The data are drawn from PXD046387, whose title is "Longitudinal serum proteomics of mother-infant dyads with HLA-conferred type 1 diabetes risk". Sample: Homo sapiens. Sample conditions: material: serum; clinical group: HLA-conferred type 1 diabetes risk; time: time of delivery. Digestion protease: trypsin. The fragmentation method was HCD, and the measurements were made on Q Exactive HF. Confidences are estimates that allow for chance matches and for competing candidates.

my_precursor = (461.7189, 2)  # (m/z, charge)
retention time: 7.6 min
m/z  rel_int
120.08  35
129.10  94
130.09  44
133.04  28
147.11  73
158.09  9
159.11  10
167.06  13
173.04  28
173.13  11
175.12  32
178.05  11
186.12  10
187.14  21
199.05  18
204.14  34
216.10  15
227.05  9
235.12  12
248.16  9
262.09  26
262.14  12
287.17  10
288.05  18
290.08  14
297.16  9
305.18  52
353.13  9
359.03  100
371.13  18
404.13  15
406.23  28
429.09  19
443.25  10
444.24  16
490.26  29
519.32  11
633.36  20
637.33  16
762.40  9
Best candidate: C[+57.0215]ENLTTGK
Assignment confidence: almost certain, 99%
Lower-ranked matches: none
Calculated monoisotopic mass: 921.4226 Da; Matched intensity: 49%; Bond coverage: 7 of 7; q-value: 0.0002; Protein: Attractin (ATRN, O75882); Position in protein: 1080-1087; Organism: Homo sapiens
Ion assignments:
- y1-H2O+, 129.10
- y1-NH3+, 130.09
- a1+, 133.04
- y1+, 147.11
- y2-H2O+, 186.12
- y2+, 204.14
- a2+, 262.09
- y3-H2O+, 287.17
- b2+, 290.08
- y3+, 305.18
- b3+, 404.13
- y4+, 406.23
- y5+, 519.32
- y6+, 633.36
- y7+, 762.40